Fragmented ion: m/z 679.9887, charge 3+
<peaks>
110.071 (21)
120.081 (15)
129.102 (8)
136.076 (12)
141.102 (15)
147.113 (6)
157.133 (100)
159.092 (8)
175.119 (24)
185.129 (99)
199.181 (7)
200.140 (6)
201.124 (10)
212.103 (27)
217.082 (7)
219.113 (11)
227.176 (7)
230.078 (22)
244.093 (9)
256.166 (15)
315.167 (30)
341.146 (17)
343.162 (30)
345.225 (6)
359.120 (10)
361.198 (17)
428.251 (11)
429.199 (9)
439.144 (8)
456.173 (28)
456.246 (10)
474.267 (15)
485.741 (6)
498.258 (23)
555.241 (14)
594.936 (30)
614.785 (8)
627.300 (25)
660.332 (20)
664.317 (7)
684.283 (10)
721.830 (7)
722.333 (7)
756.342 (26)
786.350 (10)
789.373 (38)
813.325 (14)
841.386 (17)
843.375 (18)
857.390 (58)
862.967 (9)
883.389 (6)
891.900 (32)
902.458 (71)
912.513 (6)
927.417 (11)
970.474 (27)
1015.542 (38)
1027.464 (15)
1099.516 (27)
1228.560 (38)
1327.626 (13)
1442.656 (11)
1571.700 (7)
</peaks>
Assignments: 110.071 H immonium; 157.133 a2; 159.092 W immonium; 175.119 y1; 185.129 b2; 212.103 internal-PN; 244.093 internal-NE; 256.166 b3; 341.146 internal-PNE; 359.120 internal-NED; 361.198 y2; 429.199 y6^2; 456.173 internal-PNED; 485.741 y7^2; 498.258 y3; 555.241 internal-PNEDV; 594.936 y14^3; 614.785 y9^2; 627.300 y4; 664.317 y10^2; 684.283 internal-PNEDVE; 721.830 y11^2; 722.333 y11^2+i; 756.342 y5; 786.350 y12^2; 843.375 y13^2; 857.390 y6; 883.389 y14-NH3^2; 891.900 y14^2; 927.417 y15^2; 970.474 y7; 1099.516 y8; 1228.560 y9; 1327.626 y10; 1442.656 y11; 1571.700 y12
Interpretation: ALAPNEDVEELTEEHWR, confident
Precursor mass error: +0.2 ppm
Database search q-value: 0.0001
Neutral mass: 2036.944 Da
Order taken from the database: A1-L2
Probably co-isolated: GGDIILEADEGLR [z=2] - 230.078 b3; 343.162 b4; 345.225 y3; 456.246 b5; 474.267 y4; 660.332 y6; 789.373 y7; 902.458 y8; 1015.542 y9

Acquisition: Protease used: trypsin. Run on Orbitrap Exploris 480, fragmented with HCD.